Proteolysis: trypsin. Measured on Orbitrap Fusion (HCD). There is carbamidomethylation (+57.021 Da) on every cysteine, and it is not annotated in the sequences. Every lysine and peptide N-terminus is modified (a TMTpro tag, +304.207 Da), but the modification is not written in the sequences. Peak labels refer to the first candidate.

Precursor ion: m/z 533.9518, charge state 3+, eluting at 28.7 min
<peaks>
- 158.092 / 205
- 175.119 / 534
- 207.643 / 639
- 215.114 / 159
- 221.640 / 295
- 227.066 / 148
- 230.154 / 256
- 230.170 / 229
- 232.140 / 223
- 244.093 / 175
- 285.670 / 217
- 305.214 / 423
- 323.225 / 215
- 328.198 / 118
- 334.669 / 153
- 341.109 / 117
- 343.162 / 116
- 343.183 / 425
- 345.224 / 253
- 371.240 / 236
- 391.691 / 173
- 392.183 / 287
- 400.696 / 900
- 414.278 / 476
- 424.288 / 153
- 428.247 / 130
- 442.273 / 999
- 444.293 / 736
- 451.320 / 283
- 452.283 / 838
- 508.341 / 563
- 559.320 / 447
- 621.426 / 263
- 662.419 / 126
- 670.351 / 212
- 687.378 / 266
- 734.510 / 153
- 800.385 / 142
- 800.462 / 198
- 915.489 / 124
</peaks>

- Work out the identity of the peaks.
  {"175.119": "y1", "232.140": "y2", "345.224": "y3", "444.293": "y4", "559.320": "y5", "687.378": "y6", "800.462": "y7", "915.489": "y8", "442.273": "b1", "221.640": "b1++", "285.670": "b2++", "343.183": "b3++", "800.385": "b4", "400.696": "b4++", "158.092": "y1-NH3", "215.114": "y2-NH3", "328.198": "y3-NH3", "670.351": "y6-NH3", "334.669": "b3-NH3++", "391.691": "b4-H2O++", "392.183": "b4-NH3++", "414.278": "a1", "244.093": "internal QD", "343.162": "internal QDV", "305.214": "tag ion"}

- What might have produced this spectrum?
  HQDDLQDVIGR (0.99)

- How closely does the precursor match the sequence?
  Expected m/z 533.9519; deviation -0.1 ppm.

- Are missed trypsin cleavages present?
  No, none.

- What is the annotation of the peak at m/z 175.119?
  At m/z 175.119 the ion is y1, which denotes the last residue (R), charge 1+.

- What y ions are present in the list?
  y1, y2, y3, y4, y5, y6, y7 and y8.